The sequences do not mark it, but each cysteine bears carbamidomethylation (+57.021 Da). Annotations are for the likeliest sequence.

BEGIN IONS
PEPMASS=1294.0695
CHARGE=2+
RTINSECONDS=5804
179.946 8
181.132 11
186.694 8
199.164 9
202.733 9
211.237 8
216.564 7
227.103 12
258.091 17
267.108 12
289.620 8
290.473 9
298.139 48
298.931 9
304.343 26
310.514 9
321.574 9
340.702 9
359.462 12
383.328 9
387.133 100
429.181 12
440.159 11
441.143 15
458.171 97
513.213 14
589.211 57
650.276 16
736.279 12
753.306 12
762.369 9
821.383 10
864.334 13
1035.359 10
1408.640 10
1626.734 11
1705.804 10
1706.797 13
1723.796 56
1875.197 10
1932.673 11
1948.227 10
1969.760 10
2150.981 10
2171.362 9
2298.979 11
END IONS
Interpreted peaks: {"227.103": "int. PE", "258.091": "b2", "267.108": "int. HE", "298.139": "int. PEA", "387.133": "b3", "429.181": "int. PEAM", "440.159": "b4-H2O", "458.171": "b4", "589.211": "b5", "650.276": "y5", "736.279": "b6", "864.334": "b7", "1408.640": "y13", "1626.734": "y15", "1723.796": "y16"}
Putative IDs:
- CPEAMFQPAFLGMESAGIHETTY, highly likely, 90%
PTMs: only the fixed ones | Molecular formula: C114H167N27O36S3 | Error: +0.6 ppm | Intensity explained: 60% | Observed mass: 2586.124 Da | Residues whose order the peaks leave open: C1-P2, A9-F10, L11-I18, H19-Y23

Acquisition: The digesting enzyme was trypsin. MS/MS acquired on Q Exactive.